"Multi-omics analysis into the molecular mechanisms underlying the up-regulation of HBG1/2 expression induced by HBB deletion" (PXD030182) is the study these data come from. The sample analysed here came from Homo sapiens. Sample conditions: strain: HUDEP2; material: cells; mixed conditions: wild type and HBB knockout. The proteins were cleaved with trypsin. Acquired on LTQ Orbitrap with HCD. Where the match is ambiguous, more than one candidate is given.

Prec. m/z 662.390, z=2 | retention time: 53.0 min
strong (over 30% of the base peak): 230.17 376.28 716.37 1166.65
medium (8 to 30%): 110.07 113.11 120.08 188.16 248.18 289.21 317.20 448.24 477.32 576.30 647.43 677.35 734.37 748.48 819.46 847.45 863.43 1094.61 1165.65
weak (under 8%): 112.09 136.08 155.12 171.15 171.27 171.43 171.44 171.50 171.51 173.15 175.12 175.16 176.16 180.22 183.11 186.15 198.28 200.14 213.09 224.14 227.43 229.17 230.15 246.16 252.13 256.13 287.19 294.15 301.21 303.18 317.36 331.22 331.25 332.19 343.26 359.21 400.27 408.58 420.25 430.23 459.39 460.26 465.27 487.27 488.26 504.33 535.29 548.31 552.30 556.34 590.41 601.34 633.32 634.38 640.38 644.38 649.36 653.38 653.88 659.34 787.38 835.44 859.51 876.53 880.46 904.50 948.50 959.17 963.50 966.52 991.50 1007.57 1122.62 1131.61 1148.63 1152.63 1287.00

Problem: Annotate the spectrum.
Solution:
m/z 376.28: y1
m/z 477.32: y2
m/z 590.41: y3
m/z 647.43: y4
m/z 748.48: y5
m/z 876.53: y6
m/z 1007.57: y7
m/z 317.20: b1
m/z 448.24: b2
m/z 576.30: b3
m/z 677.35: b4
m/z 734.37: b5
m/z 847.45: b6
m/z 948.50: b7
m/z 859.51: y6-NH3
m/z 430.23: b2-H2O
m/z 659.34: b4-H2O
m/z 716.37: b5-H2O
m/z 289.21: a1
m/z 420.25: a2
m/z 548.31: a3
m/z 649.36: a4
m/z 819.46: a6
m/z 653.38: precursor-H2O++
m/z 653.88: precursor-NH3++
m/z 230.17: tag ion

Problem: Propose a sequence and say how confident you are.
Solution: [+229.1629]-SMQTGITK[+229.1629]
Match confidence: 99%

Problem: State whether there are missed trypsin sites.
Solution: No, none.

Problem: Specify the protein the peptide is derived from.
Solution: Ubiquitin carboxyl-terminal hydrolase 37 (USP37, Q86T82), residues 14 to 21.